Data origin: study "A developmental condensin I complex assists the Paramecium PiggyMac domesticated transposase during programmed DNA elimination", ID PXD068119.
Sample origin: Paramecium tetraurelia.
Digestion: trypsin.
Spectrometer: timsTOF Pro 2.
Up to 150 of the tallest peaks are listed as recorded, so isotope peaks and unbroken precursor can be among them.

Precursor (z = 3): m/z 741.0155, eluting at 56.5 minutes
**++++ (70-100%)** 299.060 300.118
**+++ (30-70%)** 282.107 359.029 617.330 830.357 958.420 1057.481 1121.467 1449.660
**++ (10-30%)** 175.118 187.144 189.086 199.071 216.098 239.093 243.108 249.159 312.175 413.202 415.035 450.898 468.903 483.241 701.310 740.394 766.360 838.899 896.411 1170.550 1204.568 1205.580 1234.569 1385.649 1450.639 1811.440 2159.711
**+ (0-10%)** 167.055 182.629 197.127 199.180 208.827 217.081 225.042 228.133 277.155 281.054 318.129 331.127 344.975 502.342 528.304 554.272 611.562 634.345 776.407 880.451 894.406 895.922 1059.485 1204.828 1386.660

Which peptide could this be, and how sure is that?
DTTLNGAVSQLYQEM[Oxidation]AGNHR (almost certain, 99%)

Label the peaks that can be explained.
[(175.118, "y(1)"), (189.086, "a(2)"), (199.071, "b(2)-18"), (216.098, "internal-SQ"), (217.081, "b(2)"), (228.133, "internal-LN"), (243.108, "internal-NGA"), (249.159, "internal-LY-28"), (277.155, "internal-LY"), (300.118, "b(3)-18"), (312.175, "y(2)"), (318.129, "b(3)"), (413.202, "b(4)-18"), (483.241, "y(4)"), (554.272, "y(5)"), (701.310, "y(6)"), (766.360, "y(13)-17(2+)"), (830.357, "y(7)"), (838.899, "y(15)(2+)"), (895.922, "y(16)(2+)"), (958.420, "y(8)"), (1057.481, "y(9)-64"), (1121.467, "y(9)"), (1234.569, "y(10)"), (1385.649, "y(12)-64"), (1386.660, "y(12)-64 M+1"), (1449.660, "y(12)")]

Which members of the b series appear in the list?
b2 and b3.

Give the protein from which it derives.
60S ribosomal protein L18a (GSPATT00006197001, A0C0M7), residues 110 to 129; it is shared, with other genes numbering 3.

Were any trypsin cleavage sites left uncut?
No.

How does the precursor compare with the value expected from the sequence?
A theoretical m/z of 741.0149 puts the error at +0.8 ppm.